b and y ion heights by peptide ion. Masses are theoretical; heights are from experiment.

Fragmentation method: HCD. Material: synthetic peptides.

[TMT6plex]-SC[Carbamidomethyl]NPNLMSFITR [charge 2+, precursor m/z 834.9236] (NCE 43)
175.1190/76 "y1"
276.1666/18 "y2"
317.2022/53 "b1"
389.2507/10 "y3"
477.2329/45 "b2"
536.3191/14 "y4"
591.2758/100 "b3"
623.3511/12 "y5"
688.3286/10 "b4"
754.3916/15 "y6"
802.3715/73 "b5"
867.4757/15 "y7"
915.4556/37 "b6"
1046.4961/9 "b7"
1078.5714/47 "y9"
1133.5281/13 "b8"
1192.6143/11 "y10"

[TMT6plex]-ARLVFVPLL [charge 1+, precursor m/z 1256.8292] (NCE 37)
245.1860/10 "y2"
301.2073/52 "b1"
342.2387/29 "y3"
457.3084/95 "b2"
570.3925/33 "b3"
669.4609/38 "b4"
816.5293/100 "b5"
915.5977/48 "b6"
956.6292/14 "y8"
1012.6505/10 "b7"
1125.7346/14 "b8"

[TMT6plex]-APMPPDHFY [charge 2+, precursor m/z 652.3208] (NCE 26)
182.0812/1 "y1"
301.2073/11 "b1"
329.1496/8 "y2"
466.2085/10 "y3"
488.2496/100 "b7(2+)"
529.3006/34 "b3"
561.7838/53 "b8(2+)"
626.3533/3 "b4"
678.2882/3 "y5"
775.3409/23 "y6"
838.4330/55 "b6"
975.4919/13 "b7"
1003.4342/9 "y8"

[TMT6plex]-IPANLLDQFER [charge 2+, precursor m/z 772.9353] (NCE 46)
175.1190/100 "y1"
304.1616/12 "y2"
343.2543/87 "b1"
440.3070/4 "b2"
451.2299/15 "y3"
511.3441/13 "b3"
579.2885/97 "y4"
625.3871/49 "b4"
694.3155/12 "y5"
738.4711/16 "b5"
807.3995/8 "y6"
851.5552/2 "b6"
920.4836/5 "y7"
966.5822/5 "b7"
1034.5265/5 "y8"
1105.5636/6 "y9"
1202.6165/25 "y10"

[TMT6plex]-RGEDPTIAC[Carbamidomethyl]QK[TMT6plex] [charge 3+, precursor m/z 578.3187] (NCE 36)
286.6713/6 "b3(2+)"
332.6861/2 "y3(2+)"
344.1848/100 "b4(2+)"
376.2757/12 "y1"
392.7112/4 "b5(2+)"
443.2350/12 "b6(2+)"
499.7770/11 "b7(2+)"
504.3343/13 "y2"
535.2956/7 "b8(2+)"
664.3650/17 "y3"
687.3623/13 "b4"
735.4021/19 "y4"
848.4861/5 "y5"
885.4628/5 "b6"
998.5468/1 "b7"
1046.5865/19 "y7"
1069.5840/1 "b8"

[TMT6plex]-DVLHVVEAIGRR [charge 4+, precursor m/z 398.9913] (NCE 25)
175.1190/5 "y1"
286.6850/14 "y5(2+)"
345.1971/14 "b1"
346.2052/43 "y9(3+)"
347.7079/49 "b4(2+)"
351.2063/8 "y6(2+)"
388.2415/3 "y3"
397.2421/11 "b5(2+)"
400.7405/68 "y7(2+)"
416.9227/5 "y11(3+)"
444.2656/27 "b2"
446.7763/3 "b6(2+)"
450.2747/100 "y8(2+)"
473.6154/3 "b11(3+)"
511.2976/5 "b7(2+)"
518.8041/32 "y9(2+)"
546.8162/5 "b8(2+)"
557.3496/59 "b3"
694.4086/5 "b4"

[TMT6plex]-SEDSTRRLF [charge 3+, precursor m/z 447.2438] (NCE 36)
166.0863/14 "y1"
296.1899/3 "y4(2+)"
317.2022/32 "b1"
346.7137/2 "y5(2+)"
390.2298/60 "y6(2+)"
435.2714/10 "y3"
446.2448/47 "b2"
447.7432/9 "y7(2+)"
453.2299/8 "b6(2+)"
512.2645/3 "y8(2+)"
531.2805/3 "b7(2+)"
561.2718/100 "b3"
648.3038/8 "b4"
749.3515/3 "b5"
905.4526/1 "b6"

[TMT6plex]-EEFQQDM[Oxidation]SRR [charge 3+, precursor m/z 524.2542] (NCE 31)
166.1137/8 "y2(2+)"
175.1190/42 "y1"
209.6297/12 "y3(2+)"
283.1474/100 "y4(2+)"
331.2201/3 "y2"
340.6609/6 "y5(2+)"
359.2128/13 "b1"
404.6902/3 "y6(2+)"
418.2521/3 "y3"
468.7194/2 "y7(2+)"
488.2554/98 "b2"
542.2537/19 "y8(2+)"
565.2875/3 "y4"
606.7750/7 "y9(2+)"
635.3238/67 "b3"
680.3145/3 "y5"
698.8218/31 "b9(2+)"
763.3824/39 "b4"
808.3730/2 "y6"
891.4410/6 "b5"
1006.4679/65 "b6"

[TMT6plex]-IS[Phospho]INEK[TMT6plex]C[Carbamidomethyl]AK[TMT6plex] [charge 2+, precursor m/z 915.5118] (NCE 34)
343.2543/78 "b1"
376.2757/100 "y1"
447.3128/43 "y2"
482.8043/27 "y4(2+)"
510.2526/10 "b2"
604.3471/13 "y6(2+)"
607.3435/34 "y3"
660.8891/29 "y7(2+)"
964.6014/47 "y4"
1093.6440/32 "y5"
1207.6869/38 "y6"
1320.7710/24 "y7"

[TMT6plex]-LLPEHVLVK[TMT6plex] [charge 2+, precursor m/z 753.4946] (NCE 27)
343.2543/40 "b1"
344.2520/3 "y4(2+)"
376.2757/30 "y1"
456.3383/100 "b2"
475.3441/13 "y2"
525.8291/11 "y7(2+)"
565.8604/2 "b8(2+)"
582.3711/16 "y8(2+)"
588.4282/22 "y3"
682.4337/14 "b4"
687.4966/10 "y4"
819.4926/9 "b5"
824.5555/11 "y5"
918.5610/12 "b6"
1031.6451/8 "b7"
1050.6509/63 "y7"
1130.7135/12 "b8"
1163.7350/13 "y8"

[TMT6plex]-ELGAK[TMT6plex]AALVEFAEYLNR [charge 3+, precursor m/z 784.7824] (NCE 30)
175.1190/29 "y1"
289.1619/7 "y2"
359.2128/22 "b1"
402.2459/5 "y3"
472.2969/15 "b2"
479.3103/27 "b5(2+)"
514.8289/36 "b6(2+)"
529.3184/5 "b3"
550.3474/77 "b7(2+)"
565.3093/48 "y4"
600.3555/5 "b4"
606.8895/94 "b8(2+)"
656.4236/78 "b9(2+)"
662.8484/6 "y11(2+)"
694.3519/13 "y5"
720.9449/100 "b10(2+)"
765.3890/23 "y6"
794.4792/35 "b11(2+)"
829.9977/35 "b12(2+)"
876.9959/5 "y13(2+)"
894.5190/89 "b13(2+)"
912.4574/44 "y7"
941.0252/20 "y15(2+)"
976.0507/31 "b14(2+)"
997.5673/28 "y16(2+)"
1028.6505/3 "b6"
1032.5928/13 "b15(2+)"
1041.5000/43 "y8"
1089.6141/23 "b16(2+)"
1140.5684/38 "y9"
1212.7716/3 "b8"
1253.6525/24 "y10"
1324.6896/16 "y11"
1395.7267/10 "y12"